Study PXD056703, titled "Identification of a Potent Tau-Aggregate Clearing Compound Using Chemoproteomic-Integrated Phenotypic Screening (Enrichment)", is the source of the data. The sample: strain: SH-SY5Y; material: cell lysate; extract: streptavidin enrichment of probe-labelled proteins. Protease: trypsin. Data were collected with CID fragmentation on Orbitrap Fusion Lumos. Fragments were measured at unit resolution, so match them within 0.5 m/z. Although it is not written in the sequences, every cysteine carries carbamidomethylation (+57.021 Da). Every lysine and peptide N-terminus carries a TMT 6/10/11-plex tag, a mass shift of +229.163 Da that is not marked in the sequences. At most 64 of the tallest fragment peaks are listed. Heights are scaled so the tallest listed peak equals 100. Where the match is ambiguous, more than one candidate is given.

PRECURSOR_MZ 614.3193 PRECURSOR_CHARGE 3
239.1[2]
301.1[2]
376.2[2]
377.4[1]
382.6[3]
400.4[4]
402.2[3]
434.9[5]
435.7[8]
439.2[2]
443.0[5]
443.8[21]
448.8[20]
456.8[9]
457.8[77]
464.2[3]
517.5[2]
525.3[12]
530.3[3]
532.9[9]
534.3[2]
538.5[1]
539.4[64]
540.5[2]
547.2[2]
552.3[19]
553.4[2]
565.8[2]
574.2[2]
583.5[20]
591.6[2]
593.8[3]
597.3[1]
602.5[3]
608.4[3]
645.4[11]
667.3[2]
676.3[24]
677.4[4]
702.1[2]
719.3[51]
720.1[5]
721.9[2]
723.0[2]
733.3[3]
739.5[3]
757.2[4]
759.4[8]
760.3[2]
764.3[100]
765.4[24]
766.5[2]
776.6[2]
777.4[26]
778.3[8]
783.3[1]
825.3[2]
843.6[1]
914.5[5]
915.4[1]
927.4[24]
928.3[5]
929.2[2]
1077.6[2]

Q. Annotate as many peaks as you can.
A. [(764.3, "y(6)"), (457.8, "b(6)(2+)"), (539.4, "b(7)(2+)"), (777.4, "b(5)"), (927.4, "y(7)"), (676.3, "b(4)"), (765.4, "y(6)+i"), (448.8, "b(6)-H2O(2+)"), (583.5, "y(9)(2+)"), (552.3, "y(4)"), (645.4, "b(9)(2+)"), (532.9, "y(8)(2+)"), (759.4, "b(5)-H2O"), (778.3, "b(5)+i"), (928.3, "y(7)+i"), (914.5, "b(6)"), (677.4, "b(4)+i"), (608.4, "p-H2O(3+)"), (464.2, "y(7)(2+)"), (382.6, "y(6)(2+)"), (667.3, "y(5)"), (553.4, "y(4)+i"), (760.3, "b(5)-H2O+i"), (915.4, "b(6)+i")]

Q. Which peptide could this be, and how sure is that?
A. VFAETHYPDIYTR (firm)

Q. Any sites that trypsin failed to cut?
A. The peptide contains none.

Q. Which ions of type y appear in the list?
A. y4, y5, y6, y7, y8 and y9.